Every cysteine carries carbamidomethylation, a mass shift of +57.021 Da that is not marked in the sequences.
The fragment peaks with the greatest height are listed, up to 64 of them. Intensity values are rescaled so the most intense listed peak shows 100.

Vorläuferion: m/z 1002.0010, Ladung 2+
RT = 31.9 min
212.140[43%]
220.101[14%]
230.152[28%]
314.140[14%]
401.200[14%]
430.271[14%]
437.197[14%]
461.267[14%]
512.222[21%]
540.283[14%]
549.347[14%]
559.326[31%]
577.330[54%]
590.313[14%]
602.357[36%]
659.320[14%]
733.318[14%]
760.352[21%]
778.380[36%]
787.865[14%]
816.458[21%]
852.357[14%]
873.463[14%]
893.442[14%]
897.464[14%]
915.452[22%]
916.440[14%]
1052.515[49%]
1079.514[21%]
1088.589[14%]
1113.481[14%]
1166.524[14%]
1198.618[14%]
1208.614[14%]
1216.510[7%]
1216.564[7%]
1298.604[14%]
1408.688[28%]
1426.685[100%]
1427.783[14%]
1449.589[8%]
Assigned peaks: 1426.69 [y13+]; 577.33 [b5+]; 1052.52 [y10+]; 778.38 [y8+]; 559.33 [b5-H2O+]; 1408.69 [y13-H2O+]; 915.45 [y9+]; 512.22 [internal PNYH]; 430.27 [b4+]; 461.27 [y5+]; 590.31 [y6+]; 893.44 [y16-NH3++]
Matches:
* LSTKFPNYHHTSEISGGK (highly likely, 90%)
Elemental formula: C89H135N25O28
Share of listed intensity explained: 46%
Bond coverage: 7 of 17
Neutral mass: 2001.987 Da

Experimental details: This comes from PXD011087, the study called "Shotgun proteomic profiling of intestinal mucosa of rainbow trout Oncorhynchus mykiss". Sample from Oncorhynchus mykiss. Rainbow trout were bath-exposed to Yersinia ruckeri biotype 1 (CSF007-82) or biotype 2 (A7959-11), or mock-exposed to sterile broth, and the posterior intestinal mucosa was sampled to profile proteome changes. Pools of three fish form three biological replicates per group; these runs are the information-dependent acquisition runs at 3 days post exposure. Recorded for this sample: material: posterior intestinal mucosa; treatment: Yersinia ruckeri biotype 2 (A7959-11) bath exposure; time: 3 days post exposure; extract: FASP tryptic digest. Digested with trypsin. The measurements were made on TripleTOF 5600.